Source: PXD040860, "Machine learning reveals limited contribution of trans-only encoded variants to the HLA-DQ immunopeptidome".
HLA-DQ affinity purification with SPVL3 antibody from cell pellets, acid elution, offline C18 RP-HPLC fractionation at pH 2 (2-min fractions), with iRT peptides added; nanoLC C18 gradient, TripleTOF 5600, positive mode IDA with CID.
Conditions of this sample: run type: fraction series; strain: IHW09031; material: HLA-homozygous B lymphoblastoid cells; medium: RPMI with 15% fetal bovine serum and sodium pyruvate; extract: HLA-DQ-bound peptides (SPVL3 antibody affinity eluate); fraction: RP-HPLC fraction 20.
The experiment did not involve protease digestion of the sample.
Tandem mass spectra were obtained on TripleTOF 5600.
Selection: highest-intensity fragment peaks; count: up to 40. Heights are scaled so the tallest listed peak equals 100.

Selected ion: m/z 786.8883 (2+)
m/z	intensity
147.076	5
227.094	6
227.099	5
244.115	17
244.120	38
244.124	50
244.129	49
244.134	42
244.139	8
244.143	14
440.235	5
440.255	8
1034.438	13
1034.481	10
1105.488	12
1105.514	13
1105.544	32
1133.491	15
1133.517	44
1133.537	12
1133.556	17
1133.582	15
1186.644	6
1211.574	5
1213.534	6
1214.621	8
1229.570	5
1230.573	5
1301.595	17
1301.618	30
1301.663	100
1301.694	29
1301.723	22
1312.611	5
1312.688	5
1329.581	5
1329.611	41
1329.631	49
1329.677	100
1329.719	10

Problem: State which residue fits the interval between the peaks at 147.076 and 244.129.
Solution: The residue mass of proline (P) is 97.053, which matches the gap of 97.053.

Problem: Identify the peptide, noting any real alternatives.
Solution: DENYERINVPVPQ [very strong, 99%]

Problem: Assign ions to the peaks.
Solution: 244.129: y2; 1329.631: b11; 1133.517: b9; 1034.438: b8; 1105.514: a9; 1214.621: y10; 440.255: y4; 1213.534: b10-NH3; 227.099: y2-NH3; 1230.573: b10; 1312.611: b11-NH3; 147.076: y1

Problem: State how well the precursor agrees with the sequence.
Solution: theoretical_mz=786.8863; error=+2.6 ppm.

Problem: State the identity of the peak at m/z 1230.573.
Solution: m/z 1230.573 = b10; the first 10 residues (DENYERINVP), charge 1+.